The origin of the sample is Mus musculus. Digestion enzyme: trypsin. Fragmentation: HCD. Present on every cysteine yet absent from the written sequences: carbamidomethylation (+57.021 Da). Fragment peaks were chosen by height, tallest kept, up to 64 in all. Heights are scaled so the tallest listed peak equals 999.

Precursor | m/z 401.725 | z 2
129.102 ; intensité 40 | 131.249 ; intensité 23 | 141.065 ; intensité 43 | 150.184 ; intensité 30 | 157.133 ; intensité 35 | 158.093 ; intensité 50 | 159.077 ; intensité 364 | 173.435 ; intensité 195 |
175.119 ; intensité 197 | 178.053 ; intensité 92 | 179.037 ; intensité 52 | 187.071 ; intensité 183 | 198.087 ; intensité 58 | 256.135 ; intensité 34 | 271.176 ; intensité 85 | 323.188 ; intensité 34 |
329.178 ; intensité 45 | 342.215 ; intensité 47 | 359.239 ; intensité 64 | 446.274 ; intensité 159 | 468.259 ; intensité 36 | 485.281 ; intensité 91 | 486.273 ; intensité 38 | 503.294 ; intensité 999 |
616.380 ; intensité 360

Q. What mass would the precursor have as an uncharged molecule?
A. The m/z less the proton mass (1.00728), all multiplied by 2, is 801.435 Da.

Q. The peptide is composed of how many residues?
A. Peptide length = 8 residues.

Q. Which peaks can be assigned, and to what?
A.
| m/z | ion |
|---|---|
| 175.119 | y1 |
| 359.239 | y3 |
| 446.274 | y4 |
| 503.294 | y5 |
| 616.380 | y6 |
| 187.071 | b2 |
| 158.093 | y1-NH3 |
| 271.176 | y2-NH3 |
| 342.215 | y3-NH3 |
| 485.281 | y5-H2O |
| 486.273 | y5-NH3 |
| 159.077 | a2 |

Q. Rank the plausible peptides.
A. DALGSALR, 99%